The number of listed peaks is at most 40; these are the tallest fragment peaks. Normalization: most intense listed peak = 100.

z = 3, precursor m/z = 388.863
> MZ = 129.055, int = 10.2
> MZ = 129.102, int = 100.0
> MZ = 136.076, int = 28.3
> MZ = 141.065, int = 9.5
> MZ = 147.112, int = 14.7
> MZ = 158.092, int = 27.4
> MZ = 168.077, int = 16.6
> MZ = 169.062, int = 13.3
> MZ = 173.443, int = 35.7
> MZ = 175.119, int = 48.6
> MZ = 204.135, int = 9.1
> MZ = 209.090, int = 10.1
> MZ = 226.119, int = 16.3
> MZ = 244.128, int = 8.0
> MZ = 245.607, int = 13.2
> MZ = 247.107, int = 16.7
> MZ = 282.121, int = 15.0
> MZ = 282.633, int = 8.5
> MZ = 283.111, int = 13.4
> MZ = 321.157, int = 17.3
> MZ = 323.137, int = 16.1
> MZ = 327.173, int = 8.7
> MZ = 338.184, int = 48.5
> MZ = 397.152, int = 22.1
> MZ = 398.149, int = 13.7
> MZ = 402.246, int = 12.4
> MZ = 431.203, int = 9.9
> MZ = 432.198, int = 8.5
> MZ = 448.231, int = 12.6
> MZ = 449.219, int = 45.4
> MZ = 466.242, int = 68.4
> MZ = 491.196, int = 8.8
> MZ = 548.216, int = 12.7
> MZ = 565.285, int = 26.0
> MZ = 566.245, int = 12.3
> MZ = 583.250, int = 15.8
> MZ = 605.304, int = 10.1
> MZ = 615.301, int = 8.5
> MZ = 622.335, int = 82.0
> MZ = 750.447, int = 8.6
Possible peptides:
#1 QGNDKGVQYR	very likely
Chemical formula: C48H77N17O17 | Share of listed intensity explained: 54% | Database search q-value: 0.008 | Protein: Multifunctional fusion protein (msrB, D5RDT2) | Position in protein: 266-275 | Order not fixed by the main ion series: Q1-K5, G6-V7
Identified fragments: y1 (175.119) | y2 (338.184) | y3 (466.242) | y5 (622.335) | y2-NH3 (321.157) | y3-H2O (448.231) | y3-NH3 (449.219) | y5-NH3 (605.304) | b2-H2O (168.077) | b2-NH3 (169.062) | b3-H2O (282.121) | b4-H2O (397.152) | b6-NH3 (583.250) | a2 (158.092) | int. DK (244.128) | Imm-Y (136.076)

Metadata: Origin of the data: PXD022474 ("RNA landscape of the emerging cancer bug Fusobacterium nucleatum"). The sample was sourced from Fusobacterium nucleatum subsp. nucleatum ATCC 23726. The study maps the RNA landscape of Fusobacterium nucleatum and tests the regulatory sRNA FoxI by proteomics. Total protein or outer membrane fractions were analysed from bacteria carrying an empty vector, a FoxI overexpression plasmid, or a plasmid expressing the mutant FoxI-3C, with a gel region of interest analysed. Conditions of this sample: strain: ATCC 23726. Proteins were digested with trypsin. Acquisition details: instrument Orbitrap Fusion, fragmentation HCD.